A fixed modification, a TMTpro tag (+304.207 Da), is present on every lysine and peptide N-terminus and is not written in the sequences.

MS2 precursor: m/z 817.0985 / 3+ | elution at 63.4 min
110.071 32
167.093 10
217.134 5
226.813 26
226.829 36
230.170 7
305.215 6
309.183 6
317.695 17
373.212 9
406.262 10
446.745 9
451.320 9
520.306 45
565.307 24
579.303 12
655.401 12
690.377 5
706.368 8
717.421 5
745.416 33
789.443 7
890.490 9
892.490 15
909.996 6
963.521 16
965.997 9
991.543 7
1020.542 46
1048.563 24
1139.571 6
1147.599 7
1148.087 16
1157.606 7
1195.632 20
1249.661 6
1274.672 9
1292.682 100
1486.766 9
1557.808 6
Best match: TNPQFAGHPFGTTVTAETLR (very high)
Modifications: only the fixed ones
Precursor mass error: +0.6 ppm
Intensity explained: 66%
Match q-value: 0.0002
Neutral mass: 2448.274 Da
Order not shown by the fragments: P3-Q4, T15-R20
Peak assignments: y6 = 690.377, y7 = 789.443, y8 = 890.490, y9 = 991.543, y10 = 1048.563, y11 = 1195.632, y12 = 1292.682, y14 = 1486.766, y15 = 1557.808, b1 = 406.262, b2 = 520.306, b4 = 745.416, b5 = 892.490, b6 = 963.521, b7 = 1020.542, b8 = 1157.606, b8^2+ = 579.303, y12-18 = 1274.672, y13-18^2+ = 706.368, a4 = 717.421, immonium H = 110.071, tag ion = 305.215

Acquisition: Protein cleavage by trypsin. Spectra from Orbitrap Fusion Lumos.